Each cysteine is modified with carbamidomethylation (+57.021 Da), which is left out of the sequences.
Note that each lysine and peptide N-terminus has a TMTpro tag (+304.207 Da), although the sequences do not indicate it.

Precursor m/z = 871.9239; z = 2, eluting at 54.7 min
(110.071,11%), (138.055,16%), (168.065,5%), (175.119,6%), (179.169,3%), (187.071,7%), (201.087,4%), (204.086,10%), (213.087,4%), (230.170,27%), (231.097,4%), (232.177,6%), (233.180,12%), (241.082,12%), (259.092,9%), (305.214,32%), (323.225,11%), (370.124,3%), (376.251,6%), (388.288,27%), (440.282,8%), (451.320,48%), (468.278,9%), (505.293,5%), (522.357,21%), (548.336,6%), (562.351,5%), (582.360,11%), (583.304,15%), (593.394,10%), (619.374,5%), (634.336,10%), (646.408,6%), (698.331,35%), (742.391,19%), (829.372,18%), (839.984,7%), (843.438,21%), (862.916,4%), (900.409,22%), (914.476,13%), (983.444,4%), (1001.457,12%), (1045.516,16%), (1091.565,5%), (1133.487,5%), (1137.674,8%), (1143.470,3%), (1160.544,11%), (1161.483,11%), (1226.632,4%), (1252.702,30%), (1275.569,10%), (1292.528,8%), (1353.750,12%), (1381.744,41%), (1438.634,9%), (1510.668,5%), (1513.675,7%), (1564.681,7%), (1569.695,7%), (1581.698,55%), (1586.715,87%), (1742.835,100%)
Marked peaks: 1742.835: prec; 451.320: y1; 698.331: b3; 305.214: tag ion; 900.409: b5; 843.438: y4; 742.391: y3; 829.372: b4; 1045.516: y6; 583.304: b2; 914.476: y5; 1001.457: b6; 1160.544: y7; 1161.483: b7; 582.360: y2; 1275.569: y8; 468.278: b1; 1292.528: b8; 440.282: a1; 1133.487: a7; 862.916: prec-18^2; 983.444: b6-18; 1143.470: b7-18
Hits:
#1 YDDMATCMK | confident, 99%
Theoretical neutral mass: 1741.8334 Da
Mass error: -0.1 ppm
Share of listed intensity explained: 45%
Cleavages seen: 8 of 8
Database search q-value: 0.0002
Measured neutral mass: 1741.833 Da
Residues whose order the peaks leave open: none

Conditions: Organism(s): Rattus norvegicus. The proteins had been digested by trypsin. Spectrometer: Q Exactive HF.